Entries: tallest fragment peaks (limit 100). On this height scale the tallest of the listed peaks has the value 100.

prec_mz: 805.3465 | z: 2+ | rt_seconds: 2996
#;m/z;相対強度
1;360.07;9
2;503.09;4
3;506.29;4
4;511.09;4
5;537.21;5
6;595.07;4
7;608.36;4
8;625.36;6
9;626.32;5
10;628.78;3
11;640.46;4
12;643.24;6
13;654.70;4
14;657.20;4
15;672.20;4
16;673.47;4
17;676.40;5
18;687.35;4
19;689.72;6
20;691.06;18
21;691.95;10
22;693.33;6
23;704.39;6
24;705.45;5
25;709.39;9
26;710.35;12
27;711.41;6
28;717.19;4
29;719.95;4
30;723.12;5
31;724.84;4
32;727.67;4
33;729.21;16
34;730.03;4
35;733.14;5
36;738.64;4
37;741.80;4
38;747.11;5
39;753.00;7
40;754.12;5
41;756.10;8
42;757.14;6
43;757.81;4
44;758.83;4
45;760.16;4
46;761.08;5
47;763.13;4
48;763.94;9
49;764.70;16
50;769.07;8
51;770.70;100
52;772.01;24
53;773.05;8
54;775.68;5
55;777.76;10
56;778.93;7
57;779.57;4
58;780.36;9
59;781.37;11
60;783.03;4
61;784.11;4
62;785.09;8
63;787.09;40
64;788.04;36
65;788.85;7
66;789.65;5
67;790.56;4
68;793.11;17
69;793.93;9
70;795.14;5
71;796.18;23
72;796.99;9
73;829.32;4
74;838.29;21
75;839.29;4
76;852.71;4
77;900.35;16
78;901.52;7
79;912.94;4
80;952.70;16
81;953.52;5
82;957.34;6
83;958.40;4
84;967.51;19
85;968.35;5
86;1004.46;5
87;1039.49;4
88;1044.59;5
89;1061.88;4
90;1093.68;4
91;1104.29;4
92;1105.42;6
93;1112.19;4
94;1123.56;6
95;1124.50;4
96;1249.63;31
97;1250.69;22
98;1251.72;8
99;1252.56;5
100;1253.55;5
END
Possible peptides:
  DIEEGVEGAGFDDEK	0.99
PTMs: none | Theoretical neutral mass: 1608.6791 Da | Error: -0.4 ppm | Intensity explained: 19% | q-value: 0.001 | Termini: one end was not made by the enzyme | Residues whose order the peaks leave open: D1-E4, G5-V6, D12-K15
Marked peaks: 796.18: precursor-18^2+, 838.29: y(8), 967.51: y(9), 900.35: b(9), 710.35: y(6), 781.37: y(7), 901.52: b(9) isotope, 711.41: y(6) isotope, 643.24: b(6), 957.34: b(10), 1123.56: y(11), 625.36: b(6)-18, 968.35: y(9) isotope, 506.29: y(4), 1124.50: y(11) isotope, 829.32: b(8), 839.29: y(8) isotope, 958.40: b(10) isotope

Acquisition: Proteins were cut into peptides with trypsin. Tandem mass spectra were obtained by CID. MS2 resolution: low (0.5 m/z tolerance).